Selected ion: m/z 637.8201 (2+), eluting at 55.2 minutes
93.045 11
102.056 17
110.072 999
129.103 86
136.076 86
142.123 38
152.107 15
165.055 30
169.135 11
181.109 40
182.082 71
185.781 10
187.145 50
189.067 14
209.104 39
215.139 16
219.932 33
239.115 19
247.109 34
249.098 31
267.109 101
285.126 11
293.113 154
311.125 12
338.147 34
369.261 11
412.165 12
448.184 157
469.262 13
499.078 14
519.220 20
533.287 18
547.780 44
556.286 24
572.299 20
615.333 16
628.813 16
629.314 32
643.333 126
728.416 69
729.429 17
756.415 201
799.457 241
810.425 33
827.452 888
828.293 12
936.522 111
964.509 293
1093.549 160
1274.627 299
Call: RTWQALAHEY (firm)
Mods: none
Chemical formula: C58H83N17O16
Calculated monoisotopic mass: 1273.6204 Da
Precursor error: +4.1 ppm
Intensity explained: 89%
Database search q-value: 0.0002
Order not fixed by the main ion series: R1-Q4
Identified fragments: 182.082 -> y1; 311.125 -> y2; 448.184 -> y3; 519.220 -> y4; 572.299 -> b4; 643.333 -> b5; 756.415 -> b6; 827.452 -> b7; 964.509 -> b8; 1093.549 -> b9; 293.113 -> y2-H2O; 810.425 -> b7-NH3; 615.333 -> a5; 728.416 -> a6; 799.457 -> a7; 936.522 -> a8; 628.813 -> p-H2O++; 629.314 -> p-NH3++; 1274.627 -> p; 181.109 -> AH-CO internal; 209.104 -> AH internal; 239.115 -> HE-CO internal; 249.098 -> HE-H2O internal; 267.109 -> HE internal; 338.147 -> AHE internal; 102.056 -> immonium E; 110.072 -> immonium H; 136.076 -> immonium Y

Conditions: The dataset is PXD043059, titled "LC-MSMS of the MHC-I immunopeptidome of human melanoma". The sample was prepared from Homo sapiens. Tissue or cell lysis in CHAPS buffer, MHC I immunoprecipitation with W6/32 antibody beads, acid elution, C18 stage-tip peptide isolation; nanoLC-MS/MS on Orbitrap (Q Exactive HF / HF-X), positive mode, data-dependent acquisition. The sample: extract: MHC class I immunoprecipitated peptides. The peptides were measured without protease digestion.